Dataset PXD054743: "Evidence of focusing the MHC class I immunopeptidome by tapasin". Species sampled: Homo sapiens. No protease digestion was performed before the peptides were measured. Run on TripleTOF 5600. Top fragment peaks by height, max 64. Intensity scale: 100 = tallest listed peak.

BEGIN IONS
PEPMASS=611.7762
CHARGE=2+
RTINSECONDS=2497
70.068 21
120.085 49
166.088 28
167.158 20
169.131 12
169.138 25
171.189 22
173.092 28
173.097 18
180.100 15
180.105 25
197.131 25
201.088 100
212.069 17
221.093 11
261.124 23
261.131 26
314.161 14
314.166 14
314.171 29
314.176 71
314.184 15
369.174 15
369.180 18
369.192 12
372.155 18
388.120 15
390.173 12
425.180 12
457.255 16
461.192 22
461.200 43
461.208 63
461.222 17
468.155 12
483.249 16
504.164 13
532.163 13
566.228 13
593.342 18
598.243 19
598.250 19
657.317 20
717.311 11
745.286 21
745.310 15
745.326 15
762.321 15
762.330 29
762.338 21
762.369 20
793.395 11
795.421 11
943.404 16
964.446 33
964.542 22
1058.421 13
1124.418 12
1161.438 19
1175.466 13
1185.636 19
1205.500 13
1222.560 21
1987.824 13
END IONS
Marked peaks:
mz,ion
166.09,y1
566.23,y5
762.34,y7
201.09,b2
314.17,b3
461.21,b4
657.32,b6
943.40,b9
745.31,y7-NH3
173.09,a2
369.18,PVGD internal
390.17,ELM(ox) internal
70.07,Imm-P
Best match: AELM(ox)PVGDNNF 99%
Explained intensity: 28%
Backbone bonds with an ion: 6 of 10
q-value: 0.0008
Protein: RE1-silencing transcription factor (REST, Q13127)
Order taken from the database: A1-E2, P5-V6, G7-N9